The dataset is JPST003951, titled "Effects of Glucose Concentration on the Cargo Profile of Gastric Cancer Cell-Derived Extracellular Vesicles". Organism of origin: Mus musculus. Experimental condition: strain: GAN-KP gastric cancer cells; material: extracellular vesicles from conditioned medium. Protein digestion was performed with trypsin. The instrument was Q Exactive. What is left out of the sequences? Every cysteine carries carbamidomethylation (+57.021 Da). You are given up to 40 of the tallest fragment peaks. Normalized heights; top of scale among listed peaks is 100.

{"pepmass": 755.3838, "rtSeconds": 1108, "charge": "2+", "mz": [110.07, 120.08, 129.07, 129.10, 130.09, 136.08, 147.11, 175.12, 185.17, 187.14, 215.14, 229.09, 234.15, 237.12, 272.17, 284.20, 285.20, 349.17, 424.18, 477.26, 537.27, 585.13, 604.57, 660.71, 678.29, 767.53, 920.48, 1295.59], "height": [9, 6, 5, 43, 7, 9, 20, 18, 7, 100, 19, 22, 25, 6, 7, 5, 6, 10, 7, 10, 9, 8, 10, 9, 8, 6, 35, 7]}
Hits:
- TINNFSQDIKDSK: 0.99
Modified residues: none
Mass error: +3.9 ppm
Matched intensity: 68%
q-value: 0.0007
Species: Mus musculus
Observed mass: 1508.753 Da
Residues the ladder does not order: T1-I2, N3-F5, S6-I9
Labelled peaks:
  120.08 immonium F
  129.10 y1-18
  130.09 y1-17
  147.11 y1
  187.14 a2
  215.14 b2
  229.09 int. NN
  234.15 y2
  349.17 y3
  477.26 y4
  920.48 y8